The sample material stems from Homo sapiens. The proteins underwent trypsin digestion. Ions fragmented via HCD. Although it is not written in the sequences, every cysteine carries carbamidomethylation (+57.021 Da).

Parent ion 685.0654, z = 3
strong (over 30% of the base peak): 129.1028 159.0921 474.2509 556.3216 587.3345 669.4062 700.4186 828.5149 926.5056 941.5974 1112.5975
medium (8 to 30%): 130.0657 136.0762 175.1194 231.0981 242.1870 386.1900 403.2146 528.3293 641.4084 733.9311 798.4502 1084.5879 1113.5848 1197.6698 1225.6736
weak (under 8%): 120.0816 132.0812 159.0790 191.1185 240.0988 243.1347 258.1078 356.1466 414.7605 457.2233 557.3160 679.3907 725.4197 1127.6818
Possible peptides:
  NLTQEQLIRQQLLAKQ[Deamidated]K (doubtful)
  N[Deamidated]LTQEQLIRQQLLAKQK (doubtful)
  NLTQEQLIRQ[Deamidated]QLLAKQK (doubtful)
  NLTQEQLIRQQ[Deamidated]LLAKQK (doubtful)
Too few site-determining ions to place the modification firmly.
Measured neutral mass: 2052.174 Da
Identified fragments, taking the likeliest candidate: 129.1028 y1-H2O+, 130.0657 y2-NH3++, 679.3907 parent-NH3+++